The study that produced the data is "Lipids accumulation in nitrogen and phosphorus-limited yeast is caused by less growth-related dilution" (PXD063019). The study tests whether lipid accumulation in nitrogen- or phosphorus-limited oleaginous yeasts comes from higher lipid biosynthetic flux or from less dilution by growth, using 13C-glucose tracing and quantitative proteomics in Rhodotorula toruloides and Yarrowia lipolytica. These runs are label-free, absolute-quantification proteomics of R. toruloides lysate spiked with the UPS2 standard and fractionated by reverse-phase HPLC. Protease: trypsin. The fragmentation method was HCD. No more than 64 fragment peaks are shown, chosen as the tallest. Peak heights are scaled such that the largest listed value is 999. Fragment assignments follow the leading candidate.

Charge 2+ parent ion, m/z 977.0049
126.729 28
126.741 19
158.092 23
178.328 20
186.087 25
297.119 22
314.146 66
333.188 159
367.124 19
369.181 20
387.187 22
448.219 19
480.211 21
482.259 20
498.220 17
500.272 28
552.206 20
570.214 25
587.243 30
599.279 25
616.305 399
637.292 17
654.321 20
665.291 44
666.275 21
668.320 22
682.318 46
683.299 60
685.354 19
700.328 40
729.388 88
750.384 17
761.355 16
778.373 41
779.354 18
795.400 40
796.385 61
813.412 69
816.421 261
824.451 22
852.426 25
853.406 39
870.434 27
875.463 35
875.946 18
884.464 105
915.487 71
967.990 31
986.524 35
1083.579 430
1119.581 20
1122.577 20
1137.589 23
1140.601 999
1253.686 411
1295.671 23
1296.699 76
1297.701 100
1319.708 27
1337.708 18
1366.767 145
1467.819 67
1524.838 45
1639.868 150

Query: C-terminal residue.
R, that is, arginine.

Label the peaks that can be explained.
333.188 = y3+ +TGR; 448.219 = y4+ +D; 616.305 = y6+ +PA; 729.388 = y7+ +L; 816.421 = y8+ +S; 915.487 = y9+ +V; 986.524 = y10+ +A; 1083.579 = y11+ +P; 1140.601 = y12+ +G; 1253.686 = y13+ +L; 1366.767 = y14+ +L; 1467.819 = y15+ +T; 1524.838 = y16+ +G; 1639.868 = y17+ +D; 884.464 = y18++ +Q; 186.087 = b2+ +NA; 314.146 = b3+ +Q; 587.243 = b6+ +DGT; 700.328 = b7+ +L; 813.412 = b8+ +L; 870.434 = b9+ +G; 1137.589 = b12+ +PAV; 1337.708 = b14+ +SL; 599.279 = y6-NH3+; 875.463 = y18-H2O++; 875.946 = y18-NH3++; 297.119 = b3-NH3+; 570.214 = b6-NH3+; 682.318 = b7-H2O+; 683.299 = b7-NH3+; 795.400 = b8-H2O+; 796.385 = b8-NH3+; 852.426 = b9-H2O+; 853.406 = b9-NH3+; 1119.581 = b12-H2O+; 158.092 = a2+; 387.187 = int. DGTL

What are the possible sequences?
1. NAQDGTLLGPAVSLPADTGR, probability 99%

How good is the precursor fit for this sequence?
The error is -0.5 ppm, given a calculated m/z of 977.0054.